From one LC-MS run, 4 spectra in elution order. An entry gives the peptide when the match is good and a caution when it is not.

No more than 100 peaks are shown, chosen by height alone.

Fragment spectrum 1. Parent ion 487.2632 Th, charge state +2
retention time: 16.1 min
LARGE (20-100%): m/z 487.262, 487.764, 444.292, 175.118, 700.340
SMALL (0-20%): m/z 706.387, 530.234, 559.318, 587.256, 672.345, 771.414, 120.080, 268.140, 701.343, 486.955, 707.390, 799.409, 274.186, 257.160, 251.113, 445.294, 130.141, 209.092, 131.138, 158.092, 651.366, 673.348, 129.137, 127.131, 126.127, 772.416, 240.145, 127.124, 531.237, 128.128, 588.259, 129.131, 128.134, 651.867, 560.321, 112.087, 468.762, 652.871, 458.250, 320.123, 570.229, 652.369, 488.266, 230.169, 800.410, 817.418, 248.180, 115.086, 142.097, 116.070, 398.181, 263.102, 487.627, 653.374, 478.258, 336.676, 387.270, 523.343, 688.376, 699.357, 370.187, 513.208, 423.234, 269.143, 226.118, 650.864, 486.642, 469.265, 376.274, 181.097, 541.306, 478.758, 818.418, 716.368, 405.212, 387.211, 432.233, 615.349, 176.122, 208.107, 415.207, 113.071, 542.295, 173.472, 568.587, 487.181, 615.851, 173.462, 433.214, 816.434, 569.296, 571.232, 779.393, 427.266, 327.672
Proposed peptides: no confident match

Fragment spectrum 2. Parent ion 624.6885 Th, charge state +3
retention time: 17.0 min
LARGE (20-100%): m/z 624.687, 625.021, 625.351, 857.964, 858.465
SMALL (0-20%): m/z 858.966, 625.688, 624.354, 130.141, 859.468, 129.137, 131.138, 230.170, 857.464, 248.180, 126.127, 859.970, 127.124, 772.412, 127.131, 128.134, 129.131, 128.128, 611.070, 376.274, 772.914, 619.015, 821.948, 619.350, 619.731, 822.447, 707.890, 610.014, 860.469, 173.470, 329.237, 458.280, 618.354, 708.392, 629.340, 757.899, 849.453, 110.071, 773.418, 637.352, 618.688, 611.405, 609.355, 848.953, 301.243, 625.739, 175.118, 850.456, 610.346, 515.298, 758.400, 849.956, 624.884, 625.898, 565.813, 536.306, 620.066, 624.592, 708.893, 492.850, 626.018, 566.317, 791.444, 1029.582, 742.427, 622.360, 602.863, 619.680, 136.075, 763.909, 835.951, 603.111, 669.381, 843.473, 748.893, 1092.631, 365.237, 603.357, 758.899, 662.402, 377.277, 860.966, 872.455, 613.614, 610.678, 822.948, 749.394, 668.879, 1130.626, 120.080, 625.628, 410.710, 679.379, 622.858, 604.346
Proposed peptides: unassigned

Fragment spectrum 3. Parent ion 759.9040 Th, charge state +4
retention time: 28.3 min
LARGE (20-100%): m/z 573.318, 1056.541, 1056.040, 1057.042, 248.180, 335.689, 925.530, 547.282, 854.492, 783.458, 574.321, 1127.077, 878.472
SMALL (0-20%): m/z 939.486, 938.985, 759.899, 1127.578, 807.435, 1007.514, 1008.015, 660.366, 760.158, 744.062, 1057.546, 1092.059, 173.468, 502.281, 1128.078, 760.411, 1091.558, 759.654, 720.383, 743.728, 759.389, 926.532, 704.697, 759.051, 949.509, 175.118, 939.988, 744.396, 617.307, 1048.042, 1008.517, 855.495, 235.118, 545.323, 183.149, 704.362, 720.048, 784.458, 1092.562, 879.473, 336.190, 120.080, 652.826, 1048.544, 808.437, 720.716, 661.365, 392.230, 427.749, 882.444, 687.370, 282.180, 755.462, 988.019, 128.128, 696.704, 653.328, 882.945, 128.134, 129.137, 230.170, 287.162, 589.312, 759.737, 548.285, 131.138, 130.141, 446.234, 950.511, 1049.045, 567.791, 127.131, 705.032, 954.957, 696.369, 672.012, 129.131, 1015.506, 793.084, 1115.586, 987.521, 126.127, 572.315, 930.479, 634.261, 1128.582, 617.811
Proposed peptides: none found

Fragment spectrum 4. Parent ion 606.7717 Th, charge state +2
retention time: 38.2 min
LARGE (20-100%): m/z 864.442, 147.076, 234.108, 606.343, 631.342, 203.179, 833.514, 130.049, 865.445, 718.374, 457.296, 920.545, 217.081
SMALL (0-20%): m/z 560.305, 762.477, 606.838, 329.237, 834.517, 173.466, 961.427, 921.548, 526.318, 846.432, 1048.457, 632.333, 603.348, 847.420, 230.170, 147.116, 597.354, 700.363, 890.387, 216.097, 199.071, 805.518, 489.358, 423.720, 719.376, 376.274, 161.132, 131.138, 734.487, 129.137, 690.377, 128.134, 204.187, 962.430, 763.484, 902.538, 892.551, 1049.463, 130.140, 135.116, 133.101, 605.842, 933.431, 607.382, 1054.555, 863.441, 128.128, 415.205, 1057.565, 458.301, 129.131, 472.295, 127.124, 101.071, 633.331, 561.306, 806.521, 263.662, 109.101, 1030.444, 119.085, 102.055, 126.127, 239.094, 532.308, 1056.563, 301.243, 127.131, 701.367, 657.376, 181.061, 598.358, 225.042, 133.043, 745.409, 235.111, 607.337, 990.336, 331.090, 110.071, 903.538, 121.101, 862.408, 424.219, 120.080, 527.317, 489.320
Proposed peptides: no peptide assigned

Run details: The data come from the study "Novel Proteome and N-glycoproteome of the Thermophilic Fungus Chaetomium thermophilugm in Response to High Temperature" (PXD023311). The sample originates from Thermochaetoides thermophila. enzyme=trypsin. Peptides were fragmented with HCD and the spectra were recorded on Q Exactive Plus.